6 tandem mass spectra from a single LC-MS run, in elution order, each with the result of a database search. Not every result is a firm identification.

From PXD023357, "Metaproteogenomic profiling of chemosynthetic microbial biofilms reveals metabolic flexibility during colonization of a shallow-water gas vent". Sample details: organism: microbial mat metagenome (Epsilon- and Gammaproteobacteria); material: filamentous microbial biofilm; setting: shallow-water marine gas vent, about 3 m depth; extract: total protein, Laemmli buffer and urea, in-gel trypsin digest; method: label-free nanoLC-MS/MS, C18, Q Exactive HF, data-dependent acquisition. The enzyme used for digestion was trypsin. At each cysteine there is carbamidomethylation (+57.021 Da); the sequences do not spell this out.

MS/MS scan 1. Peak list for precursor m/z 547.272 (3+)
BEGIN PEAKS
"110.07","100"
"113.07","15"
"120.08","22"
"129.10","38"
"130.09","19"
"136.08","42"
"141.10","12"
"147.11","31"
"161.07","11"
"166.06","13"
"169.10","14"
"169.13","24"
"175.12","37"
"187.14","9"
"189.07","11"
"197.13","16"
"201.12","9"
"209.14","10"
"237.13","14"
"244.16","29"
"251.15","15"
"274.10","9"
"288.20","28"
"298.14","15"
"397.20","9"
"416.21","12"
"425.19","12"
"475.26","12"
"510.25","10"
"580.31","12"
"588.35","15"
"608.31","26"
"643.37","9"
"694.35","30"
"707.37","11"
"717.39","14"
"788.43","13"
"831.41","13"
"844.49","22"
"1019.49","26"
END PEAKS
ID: GMVHPVSTHNYELR (confident)
What each peak is:
110.07 → imm H
136.08 → imm Y
175.12 → y1
694.35 → y5
288.20 → y2
608.31 → y10(2+)
1019.49 → y8
169.13 → int. PV-CO
197.13 → int. PV
237.13 → int. VH
831.41 → y6
580.31 → y4
425.19 → b4
416.21 → y6(2+)
161.07 → a2
189.07 → b2
209.14 → int. VH-CO
510.25 → y8(2+)
397.20 → a4

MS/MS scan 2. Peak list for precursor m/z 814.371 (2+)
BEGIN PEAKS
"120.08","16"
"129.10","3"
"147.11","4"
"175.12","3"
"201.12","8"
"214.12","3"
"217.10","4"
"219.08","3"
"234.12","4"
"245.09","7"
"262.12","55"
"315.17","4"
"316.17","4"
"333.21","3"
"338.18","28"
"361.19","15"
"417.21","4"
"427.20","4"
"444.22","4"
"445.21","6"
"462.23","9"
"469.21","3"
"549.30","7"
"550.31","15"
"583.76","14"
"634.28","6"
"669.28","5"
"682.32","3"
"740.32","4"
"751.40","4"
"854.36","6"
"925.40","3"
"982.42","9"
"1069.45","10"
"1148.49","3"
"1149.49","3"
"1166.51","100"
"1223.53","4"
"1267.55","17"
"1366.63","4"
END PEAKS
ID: DMQEDKEGVFDSVK at M+1 (possible)
What each peak is:
120.08 → imm F
147.11 → y1
751.40 → y7
333.21 → y3
129.10 → y1-H2O
682.32 → y12-NH3(2+)
219.08 → a2

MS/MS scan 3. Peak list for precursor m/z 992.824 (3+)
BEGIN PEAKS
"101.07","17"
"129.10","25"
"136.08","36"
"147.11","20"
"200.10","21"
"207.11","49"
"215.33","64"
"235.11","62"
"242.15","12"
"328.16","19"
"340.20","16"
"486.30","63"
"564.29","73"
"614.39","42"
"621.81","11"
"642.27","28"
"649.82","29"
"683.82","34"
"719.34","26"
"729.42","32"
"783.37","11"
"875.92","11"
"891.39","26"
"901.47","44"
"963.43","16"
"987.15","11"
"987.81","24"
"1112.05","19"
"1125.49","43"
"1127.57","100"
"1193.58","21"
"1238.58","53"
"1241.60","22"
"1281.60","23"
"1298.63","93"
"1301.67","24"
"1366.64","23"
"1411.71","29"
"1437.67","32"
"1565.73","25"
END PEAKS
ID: no confident match

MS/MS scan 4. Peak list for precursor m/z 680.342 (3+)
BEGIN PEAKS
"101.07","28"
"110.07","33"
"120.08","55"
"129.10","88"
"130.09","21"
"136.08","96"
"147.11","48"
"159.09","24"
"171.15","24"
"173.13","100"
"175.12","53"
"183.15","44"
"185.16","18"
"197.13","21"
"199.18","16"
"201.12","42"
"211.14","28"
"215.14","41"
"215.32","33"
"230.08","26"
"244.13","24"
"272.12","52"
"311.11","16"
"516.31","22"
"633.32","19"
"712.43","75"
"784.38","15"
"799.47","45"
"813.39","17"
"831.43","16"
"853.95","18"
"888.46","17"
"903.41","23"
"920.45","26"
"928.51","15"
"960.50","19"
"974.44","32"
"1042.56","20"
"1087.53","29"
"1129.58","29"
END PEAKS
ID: YM[+15.9949]LEAVSVSNESPVLLDR at M+1 (probable)
What each peak is:
136.08 → imm Y
712.43 → y6
175.12 → y1
799.47 → y7
1129.58 → y10
516.31 → y4
1042.56 → y9
311.11 → b2
928.51 → y8

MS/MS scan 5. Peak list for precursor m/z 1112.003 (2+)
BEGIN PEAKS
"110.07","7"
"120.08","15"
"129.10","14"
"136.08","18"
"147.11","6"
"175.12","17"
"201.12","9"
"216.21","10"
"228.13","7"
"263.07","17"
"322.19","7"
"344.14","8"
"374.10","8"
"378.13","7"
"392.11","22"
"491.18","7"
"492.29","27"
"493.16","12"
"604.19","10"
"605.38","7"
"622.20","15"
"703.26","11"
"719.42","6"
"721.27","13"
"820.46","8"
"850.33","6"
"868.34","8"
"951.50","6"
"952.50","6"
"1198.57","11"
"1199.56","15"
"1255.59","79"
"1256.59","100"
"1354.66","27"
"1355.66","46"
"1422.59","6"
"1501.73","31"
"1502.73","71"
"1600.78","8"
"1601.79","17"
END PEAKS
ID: TEMDEVFIGSCMTNIGLFR at M+3 (probable)
What each peak is:
1256.59 → y11 13C
1255.59 → y11
492.29 → y4
175.12 → y1
120.08 → imm F
1199.56 → y10 13C
1198.57 → y10
820.46 → y7
344.14 → int. DEV
322.19 → y2
605.38 → y5
952.50 → y8 13C
719.42 → y6
951.50 → y8

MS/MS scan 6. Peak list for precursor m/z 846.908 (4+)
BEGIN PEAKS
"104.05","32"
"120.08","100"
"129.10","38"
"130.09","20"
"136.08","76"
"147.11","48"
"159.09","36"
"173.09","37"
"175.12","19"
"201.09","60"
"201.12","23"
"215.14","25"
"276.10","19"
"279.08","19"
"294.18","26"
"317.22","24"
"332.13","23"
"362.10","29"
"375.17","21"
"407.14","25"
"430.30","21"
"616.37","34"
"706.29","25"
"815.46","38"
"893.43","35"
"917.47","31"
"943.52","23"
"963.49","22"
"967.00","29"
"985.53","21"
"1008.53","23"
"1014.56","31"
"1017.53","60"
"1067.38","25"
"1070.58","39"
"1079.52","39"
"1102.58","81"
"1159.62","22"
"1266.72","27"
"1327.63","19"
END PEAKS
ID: AEMM[+15.9949]QVMDDIGLTVMLGHHE[+14.0157]VAMAQGEIGIK (unlikely)
What each peak is:
201.09 → b2
147.11 → y1
129.10 → y1-H2O
815.46 → y8
173.09 → a2
616.37 → y6
104.05 → imm M
362.10 → int. MDD
1067.38 → b9
706.29 → b6
407.14 → int. MM[+15.9949]Q
317.22 → y3
332.13 → b3
1159.62 → y22(2+)
430.30 → y4
375.17 → int. M[+15.9949]QV
130.09 → y1-NH3